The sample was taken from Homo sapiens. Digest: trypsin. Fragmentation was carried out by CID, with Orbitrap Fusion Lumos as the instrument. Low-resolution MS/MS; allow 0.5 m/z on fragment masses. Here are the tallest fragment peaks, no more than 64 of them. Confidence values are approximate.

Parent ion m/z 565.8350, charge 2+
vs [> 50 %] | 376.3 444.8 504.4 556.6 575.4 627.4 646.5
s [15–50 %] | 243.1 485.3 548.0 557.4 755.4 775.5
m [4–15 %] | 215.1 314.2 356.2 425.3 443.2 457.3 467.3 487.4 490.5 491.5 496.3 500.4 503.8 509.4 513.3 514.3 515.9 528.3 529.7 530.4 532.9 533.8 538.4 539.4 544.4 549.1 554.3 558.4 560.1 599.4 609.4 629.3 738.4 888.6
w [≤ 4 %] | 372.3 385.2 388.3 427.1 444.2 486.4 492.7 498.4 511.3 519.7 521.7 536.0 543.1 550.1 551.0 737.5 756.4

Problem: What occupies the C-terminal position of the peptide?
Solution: Lysine (K)

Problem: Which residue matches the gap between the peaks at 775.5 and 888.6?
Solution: gap=113.1; residue=leucine or isoleucine (L/I); residue mass=113.1

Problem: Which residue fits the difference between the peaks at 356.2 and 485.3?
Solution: The observed gap, 129.1, agrees with the residue mass of glutamate (E), 129.0.

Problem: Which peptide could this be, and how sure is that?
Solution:
1. LELEAAQK(tmt) (very high)

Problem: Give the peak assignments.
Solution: a2 215.1; b2 243.1; b3 356.2; y1 376.3; y6²⁺ 444.8; a4 457.3; b4-H2O 467.3; b4 485.3; y2-NH3 487.4; y2 504.4; a5 528.3; b5-H2O 538.4; precursor-H2O²⁺ 556.6; y3 575.4; a6 599.4; b6-H2O 609.4; b6 627.4; y4 646.5; b7-H2O 737.5; b7-NH3 738.4; b7 755.4; b7 isotope 756.4; y5 775.5; y6 888.6

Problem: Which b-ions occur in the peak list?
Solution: b2, b3, b4, b6 and b7.

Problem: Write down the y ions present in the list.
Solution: y1, y2, y3, y4, y5 and y6.

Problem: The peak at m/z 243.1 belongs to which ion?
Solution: The m/z 243.1 peak is b2, meaning the first 2 residues (LE), charge 1+.